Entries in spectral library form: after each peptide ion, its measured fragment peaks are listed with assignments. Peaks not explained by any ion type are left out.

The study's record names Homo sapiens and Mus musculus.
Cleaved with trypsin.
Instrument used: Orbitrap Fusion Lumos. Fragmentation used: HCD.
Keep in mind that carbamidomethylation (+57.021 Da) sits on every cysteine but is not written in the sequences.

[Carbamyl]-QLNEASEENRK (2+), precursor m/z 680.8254
	144.076, 279 = a1
	172.071, 812 = b1
	244.093, 70 = NE internal
	285.155, 281 = b2
	303.213, 56 = y2
	315.130, 70 = NEA internal
	357.177, 138 = LNE internal
	382.172, 189 = b3-NH3
	399.198, 116 = b3
	417.256, 206 = y3
	511.213, 132 = b4-NH3
	528.239, 233 = b4
	538.750, 195 = y9++
	546.299, 202 = y4
	582.251, 54 = b5-NH3
	595.292, 401 = y10++
	672.311, 793 = prec-NH3++
	675.337, 173 = y5
	762.372, 775 = y6
	815.393, 60 = y7-H2O
	833.409, 1000 = y7
	944.442, 139 = y8-H2O
	962.450, 580 = y8
	1058.483, 68 = y9-H2O
	1059.469, 154 = y9-NH3
	1076.492, 910 = y9
	1172.552, 173 = y10-NH3
	1189.576, 816 = y10
Estimated confidence: fairly confident

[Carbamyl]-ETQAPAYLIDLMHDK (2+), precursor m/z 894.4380
	141.103, 16 = AP-CO internal
	145.061, 35 = a1
	147.113, 16 = y1
	169.097, 25 = AP internal
	173.056, 121 = b1
	200.103, 26 = QA internal
	212.103, 25 = TQ-H2O internal
	230.114, 131 = TQ internal
	256.093, 68 = b2-H2O
	262.140, 24 = y2
	274.104, 45 = b2
	301.151, 75 = TQA internal
	332.161, 41 = PAY internal
	384.152, 229 = b3-H2O
	385.135, 19 = b3-NH3
	399.199, 71 = y3
	402.163, 104 = b3
	445.245, 32 = PAYL internal
	455.190, 36 = b4-H2O
	456.173, 17 = b4-NH3
	473.200, 166 = b4
	530.240, 54 = y4
	558.330, 18 = PAYLI internal
	643.324, 95 = y5
	658.340, 114 = y11++
	673.357, 48 = PAYLID internal
	693.859, 58 = y12++
	748.882, 14 = y13-H2O++
	758.351, 115 = y6
	871.436, 111 = y7
	984.519, 126 = y8
	1147.582, 104 = y9
	1218.619, 77 = y10
	1297.663, 44 = y11-H2O
	1315.671, 1000 = y11
	1386.708, 192 = y12
	1497.737, 18 = y13-NH3
Estimated confidence: fairly confident

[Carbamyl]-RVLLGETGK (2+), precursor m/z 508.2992
	143.118, 234 = LG-CO internal
	147.113, 356 = y1
	171.113, 62 = LG internal
	186.124, 123 = y2-H2O
	187.072, 49 = GE internal
	200.114, 65 = b1
	204.135, 417 = y2
	282.157, 52 = b2-NH3
	305.183, 484 = y3
	395.241, 68 = b3-NH3
	397.731, 50 = b7-H2O++
	412.268, 107 = b3
	491.247, 175 = y5
	499.294, 294 = prec-H2O++
	499.787, 1000 = prec-NH3++
	525.352, 210 = b4
	582.373, 171 = b5
	604.331, 110 = y6
	683.421, 137 = a6
	694.389, 132 = b6-NH3
	711.416, 669 = b6
	717.413, 67 = y7
	784.468, 129 = a7
	794.453, 50 = b7-H2O
	795.437, 61 = b7-NH3
	812.463, 299 = b7
	816.484, 87 = y8
	841.489, 69 = a8
	852.458, 95 = b8-NH3
	869.485, 359 = b8
Estimated confidence: fairly confident